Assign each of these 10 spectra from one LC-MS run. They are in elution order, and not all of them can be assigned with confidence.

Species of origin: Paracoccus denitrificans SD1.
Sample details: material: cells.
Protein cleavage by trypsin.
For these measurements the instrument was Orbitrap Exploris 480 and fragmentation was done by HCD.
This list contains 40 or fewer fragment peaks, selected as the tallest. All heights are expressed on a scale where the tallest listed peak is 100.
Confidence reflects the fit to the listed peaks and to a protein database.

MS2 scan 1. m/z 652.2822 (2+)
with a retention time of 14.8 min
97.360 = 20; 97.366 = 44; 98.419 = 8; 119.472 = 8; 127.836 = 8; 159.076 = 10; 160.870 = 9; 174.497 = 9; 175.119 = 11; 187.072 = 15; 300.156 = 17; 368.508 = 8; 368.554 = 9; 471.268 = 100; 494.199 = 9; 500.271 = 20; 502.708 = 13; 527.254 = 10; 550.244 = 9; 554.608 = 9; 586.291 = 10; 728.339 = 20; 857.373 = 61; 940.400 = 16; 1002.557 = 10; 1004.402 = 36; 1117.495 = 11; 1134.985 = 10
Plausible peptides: no reliable match

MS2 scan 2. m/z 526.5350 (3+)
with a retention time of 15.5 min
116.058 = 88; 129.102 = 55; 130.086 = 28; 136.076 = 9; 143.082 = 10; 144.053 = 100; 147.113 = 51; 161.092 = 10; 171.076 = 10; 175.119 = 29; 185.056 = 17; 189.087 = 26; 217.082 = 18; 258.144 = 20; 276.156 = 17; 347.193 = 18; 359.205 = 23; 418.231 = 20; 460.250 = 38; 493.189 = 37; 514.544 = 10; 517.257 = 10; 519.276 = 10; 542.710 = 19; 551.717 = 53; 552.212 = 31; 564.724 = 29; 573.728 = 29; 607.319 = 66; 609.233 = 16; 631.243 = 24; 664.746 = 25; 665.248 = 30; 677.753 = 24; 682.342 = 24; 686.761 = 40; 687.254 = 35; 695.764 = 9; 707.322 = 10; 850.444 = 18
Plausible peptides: unknown

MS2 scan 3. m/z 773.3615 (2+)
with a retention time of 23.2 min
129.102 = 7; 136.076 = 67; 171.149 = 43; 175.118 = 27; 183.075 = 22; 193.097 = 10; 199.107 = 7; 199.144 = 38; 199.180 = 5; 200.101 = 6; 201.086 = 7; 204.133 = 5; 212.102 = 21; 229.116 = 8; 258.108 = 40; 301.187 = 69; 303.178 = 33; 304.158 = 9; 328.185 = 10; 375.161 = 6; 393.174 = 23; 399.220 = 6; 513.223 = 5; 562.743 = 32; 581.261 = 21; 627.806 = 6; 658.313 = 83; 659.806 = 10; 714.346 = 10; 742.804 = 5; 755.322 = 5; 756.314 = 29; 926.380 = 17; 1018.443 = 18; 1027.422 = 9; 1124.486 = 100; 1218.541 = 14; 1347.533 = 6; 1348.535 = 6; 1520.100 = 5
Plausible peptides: none found

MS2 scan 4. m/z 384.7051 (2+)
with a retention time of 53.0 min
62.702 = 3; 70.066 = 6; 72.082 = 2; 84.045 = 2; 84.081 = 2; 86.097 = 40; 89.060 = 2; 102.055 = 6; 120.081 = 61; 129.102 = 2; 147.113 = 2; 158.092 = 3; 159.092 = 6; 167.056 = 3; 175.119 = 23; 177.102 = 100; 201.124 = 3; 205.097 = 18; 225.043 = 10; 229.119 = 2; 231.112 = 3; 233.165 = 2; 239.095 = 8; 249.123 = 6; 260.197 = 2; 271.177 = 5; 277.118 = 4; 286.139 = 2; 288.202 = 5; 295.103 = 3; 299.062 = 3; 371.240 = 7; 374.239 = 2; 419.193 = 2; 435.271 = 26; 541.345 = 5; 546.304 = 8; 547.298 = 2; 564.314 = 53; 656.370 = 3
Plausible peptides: no confident match

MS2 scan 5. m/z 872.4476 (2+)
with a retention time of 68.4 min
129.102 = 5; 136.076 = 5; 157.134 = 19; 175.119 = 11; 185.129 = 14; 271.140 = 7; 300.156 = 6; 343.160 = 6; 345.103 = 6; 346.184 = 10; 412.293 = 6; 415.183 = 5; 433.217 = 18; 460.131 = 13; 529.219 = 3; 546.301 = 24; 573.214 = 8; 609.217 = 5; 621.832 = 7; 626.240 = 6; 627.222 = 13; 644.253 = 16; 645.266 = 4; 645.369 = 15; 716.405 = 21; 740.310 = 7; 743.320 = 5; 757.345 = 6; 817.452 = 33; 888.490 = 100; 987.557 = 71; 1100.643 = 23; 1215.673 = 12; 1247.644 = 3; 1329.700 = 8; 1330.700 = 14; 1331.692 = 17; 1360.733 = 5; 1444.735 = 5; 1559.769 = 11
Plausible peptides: unknown

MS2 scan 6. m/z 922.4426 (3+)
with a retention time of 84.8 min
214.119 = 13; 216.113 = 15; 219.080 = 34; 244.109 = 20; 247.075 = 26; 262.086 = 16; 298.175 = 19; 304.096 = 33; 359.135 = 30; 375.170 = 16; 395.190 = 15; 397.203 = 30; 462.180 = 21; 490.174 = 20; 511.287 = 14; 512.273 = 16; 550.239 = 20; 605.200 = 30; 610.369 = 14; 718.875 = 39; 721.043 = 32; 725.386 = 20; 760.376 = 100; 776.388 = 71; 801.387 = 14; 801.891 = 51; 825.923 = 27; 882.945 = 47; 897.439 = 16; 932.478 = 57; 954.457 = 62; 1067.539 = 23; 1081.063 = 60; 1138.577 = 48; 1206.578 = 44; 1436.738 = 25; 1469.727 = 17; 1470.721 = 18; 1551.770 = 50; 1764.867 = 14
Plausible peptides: none found

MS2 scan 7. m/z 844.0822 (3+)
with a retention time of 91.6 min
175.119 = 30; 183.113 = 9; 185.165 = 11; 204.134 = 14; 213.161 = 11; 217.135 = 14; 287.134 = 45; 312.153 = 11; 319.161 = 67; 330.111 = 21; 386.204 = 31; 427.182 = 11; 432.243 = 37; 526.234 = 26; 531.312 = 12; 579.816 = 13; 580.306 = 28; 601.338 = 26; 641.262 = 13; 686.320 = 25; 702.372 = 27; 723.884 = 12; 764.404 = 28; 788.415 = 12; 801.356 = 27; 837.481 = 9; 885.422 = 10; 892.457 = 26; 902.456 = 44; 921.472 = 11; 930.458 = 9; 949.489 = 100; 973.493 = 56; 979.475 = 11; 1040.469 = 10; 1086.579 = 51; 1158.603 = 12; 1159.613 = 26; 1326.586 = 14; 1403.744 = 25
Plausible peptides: no reliable match

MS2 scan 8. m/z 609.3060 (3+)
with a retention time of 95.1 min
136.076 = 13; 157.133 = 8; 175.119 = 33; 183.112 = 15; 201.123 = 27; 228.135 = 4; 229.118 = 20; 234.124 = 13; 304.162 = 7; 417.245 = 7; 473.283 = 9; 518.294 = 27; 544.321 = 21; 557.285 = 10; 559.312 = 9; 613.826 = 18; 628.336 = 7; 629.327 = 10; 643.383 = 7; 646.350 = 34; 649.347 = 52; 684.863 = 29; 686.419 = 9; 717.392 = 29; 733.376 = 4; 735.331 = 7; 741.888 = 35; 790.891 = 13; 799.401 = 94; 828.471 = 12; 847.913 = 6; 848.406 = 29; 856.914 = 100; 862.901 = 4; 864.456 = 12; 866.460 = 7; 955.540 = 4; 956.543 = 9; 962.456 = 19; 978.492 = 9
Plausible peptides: no confident match

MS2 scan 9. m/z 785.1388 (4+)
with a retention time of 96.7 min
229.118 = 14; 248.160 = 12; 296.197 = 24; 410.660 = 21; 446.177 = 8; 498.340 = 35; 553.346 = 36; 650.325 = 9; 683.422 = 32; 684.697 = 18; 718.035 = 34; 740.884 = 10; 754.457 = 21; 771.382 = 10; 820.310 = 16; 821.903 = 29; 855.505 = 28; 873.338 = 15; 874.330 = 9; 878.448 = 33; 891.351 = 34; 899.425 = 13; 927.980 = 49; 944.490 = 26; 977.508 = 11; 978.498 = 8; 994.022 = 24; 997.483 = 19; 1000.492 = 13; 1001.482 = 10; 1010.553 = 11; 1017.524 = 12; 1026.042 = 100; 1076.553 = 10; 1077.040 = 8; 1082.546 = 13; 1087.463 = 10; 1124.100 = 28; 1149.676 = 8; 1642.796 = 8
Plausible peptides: not identified

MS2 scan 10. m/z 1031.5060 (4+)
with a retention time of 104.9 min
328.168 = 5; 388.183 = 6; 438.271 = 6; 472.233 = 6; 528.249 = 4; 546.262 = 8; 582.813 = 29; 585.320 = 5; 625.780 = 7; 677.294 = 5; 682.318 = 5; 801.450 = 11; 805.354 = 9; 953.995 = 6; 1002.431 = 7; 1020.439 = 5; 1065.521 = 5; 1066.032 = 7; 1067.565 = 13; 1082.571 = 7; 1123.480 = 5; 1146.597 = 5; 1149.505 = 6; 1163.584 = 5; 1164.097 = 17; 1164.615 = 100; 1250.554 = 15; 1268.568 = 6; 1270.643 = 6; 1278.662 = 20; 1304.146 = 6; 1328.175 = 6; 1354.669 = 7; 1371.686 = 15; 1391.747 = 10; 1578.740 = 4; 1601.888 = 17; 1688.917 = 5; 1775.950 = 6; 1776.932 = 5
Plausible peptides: unassigned